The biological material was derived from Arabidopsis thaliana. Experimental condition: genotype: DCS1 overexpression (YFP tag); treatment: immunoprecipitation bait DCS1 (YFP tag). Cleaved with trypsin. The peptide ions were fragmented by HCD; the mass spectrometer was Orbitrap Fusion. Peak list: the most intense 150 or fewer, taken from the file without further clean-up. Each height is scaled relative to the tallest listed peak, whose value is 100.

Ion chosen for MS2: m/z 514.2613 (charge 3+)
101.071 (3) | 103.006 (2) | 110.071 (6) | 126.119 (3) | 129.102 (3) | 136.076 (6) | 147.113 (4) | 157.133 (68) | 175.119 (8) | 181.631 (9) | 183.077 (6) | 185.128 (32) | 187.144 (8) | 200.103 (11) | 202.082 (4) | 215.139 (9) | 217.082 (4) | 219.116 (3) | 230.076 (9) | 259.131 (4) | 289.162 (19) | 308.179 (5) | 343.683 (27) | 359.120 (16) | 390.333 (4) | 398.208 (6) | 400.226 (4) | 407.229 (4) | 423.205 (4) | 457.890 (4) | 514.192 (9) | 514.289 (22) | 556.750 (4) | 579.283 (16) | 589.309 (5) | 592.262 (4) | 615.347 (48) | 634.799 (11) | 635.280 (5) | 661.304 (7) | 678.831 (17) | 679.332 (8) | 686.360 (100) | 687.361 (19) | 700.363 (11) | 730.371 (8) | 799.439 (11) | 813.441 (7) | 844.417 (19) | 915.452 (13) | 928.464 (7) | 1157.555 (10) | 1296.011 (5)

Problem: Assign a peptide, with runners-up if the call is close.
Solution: ALAQNDEIPGKDNR 99%

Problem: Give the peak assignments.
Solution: Imm-Q (101.071), a2 (157.133), y1 (175.119), b2 (185.128), internal AQ (200.103), internal ND-CO (202.082), internal ND (230.076), y2 (289.162), y6 2+ (343.683), internal NDE (359.120), y7 2+ (400.226), y10 2+ (579.283), y5 (589.309), y11-NH3 2+ (634.799), y12 2+ (678.831), y12 2+ M+1 (679.332), y6 (686.360), y6 M+1 (687.361), y7 (799.439), y10 (1157.555)

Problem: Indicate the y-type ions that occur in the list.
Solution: y1, y2, y5, y6, y7, y10 and y12.

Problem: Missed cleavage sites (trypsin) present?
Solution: The count is 1, after K11.

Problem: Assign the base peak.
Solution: It is y6 at m/z 686.360: the last 6 residues (PGKDNR), charge 1+.